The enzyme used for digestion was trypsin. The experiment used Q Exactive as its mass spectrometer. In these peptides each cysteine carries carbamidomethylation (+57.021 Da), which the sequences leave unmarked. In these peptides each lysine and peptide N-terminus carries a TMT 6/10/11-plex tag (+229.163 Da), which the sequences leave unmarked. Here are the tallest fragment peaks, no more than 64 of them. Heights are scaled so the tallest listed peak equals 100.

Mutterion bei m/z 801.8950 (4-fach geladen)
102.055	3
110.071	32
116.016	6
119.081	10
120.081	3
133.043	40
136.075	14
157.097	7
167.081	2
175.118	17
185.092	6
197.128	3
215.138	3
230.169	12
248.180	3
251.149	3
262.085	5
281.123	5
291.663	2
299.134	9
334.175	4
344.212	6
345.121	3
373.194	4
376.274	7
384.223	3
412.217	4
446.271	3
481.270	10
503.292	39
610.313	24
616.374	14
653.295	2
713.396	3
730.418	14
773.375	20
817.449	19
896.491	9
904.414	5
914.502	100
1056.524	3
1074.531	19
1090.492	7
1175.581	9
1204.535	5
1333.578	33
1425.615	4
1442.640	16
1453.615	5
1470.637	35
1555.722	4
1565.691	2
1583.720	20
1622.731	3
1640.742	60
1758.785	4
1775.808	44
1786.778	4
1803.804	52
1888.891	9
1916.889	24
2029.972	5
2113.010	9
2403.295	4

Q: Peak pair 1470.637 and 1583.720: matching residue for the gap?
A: Taking the difference yields 113.083, in agreement with leucine or isoleucine (L/I), residue mass 113.084.

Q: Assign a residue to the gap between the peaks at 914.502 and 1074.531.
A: The match is cysteine (C) with carbamidomethylation: gap 160.029, residue mass 160.031.

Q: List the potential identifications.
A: NHEYMWNEHLGYILTCPSNLGTGLR (confidence 99%)

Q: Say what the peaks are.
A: 914.50 -> y9, 1640.74 -> b11, 1803.80 -> b12, 1775.81 -> a12, 133.04 -> immonium C(cam), 503.29 -> y5, 1470.64 -> b9, 1333.58 -> b8, 110.07 -> immonium H, 1916.89 -> b13, 610.31 -> b3, 1583.72 -> b10, 773.38 -> b4, 817.45 -> y8, 1074.53 -> y10, 175.12 -> y1, 1442.64 -> a9, 136.08 -> immonium Y, 616.37 -> y6, 730.42 -> y7, 230.17 -> tag ion, 481.27 -> b2, 299.13 -> internal PSN, 1888.89 -> a13, 1175.58 -> y11, 896.49 -> y9-18, 2113.01 -> b15-18, 1090.49 -> b6, 157.10 -> internal PS-28, 185.09 -> internal PS, 344.21 -> b1, 1204.54 -> b7, 1453.62 -> b9-17, 904.41 -> b5, 2029.97 -> b14, 262.09 -> internal TC, 281.12 -> internal PSN-18, 1555.72 -> a10, 334.18 -> internal LGY, 1786.78 -> b12-17, 412.22 -> internal PSNL, 102.06 -> immonium E, 446.27 -> y4, 251.15 -> internal HL, 1056.52 -> y10-18, 215.14 -> internal LT, 713.40 -> y7-17, 197.13 -> internal LT-18, 1622.73 -> b11-18, 345.12 -> internal CPS, 167.08 -> internal PS-18

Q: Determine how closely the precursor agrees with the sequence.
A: The calculated m/z comes out at 801.8944, for an error of +0.8 ppm.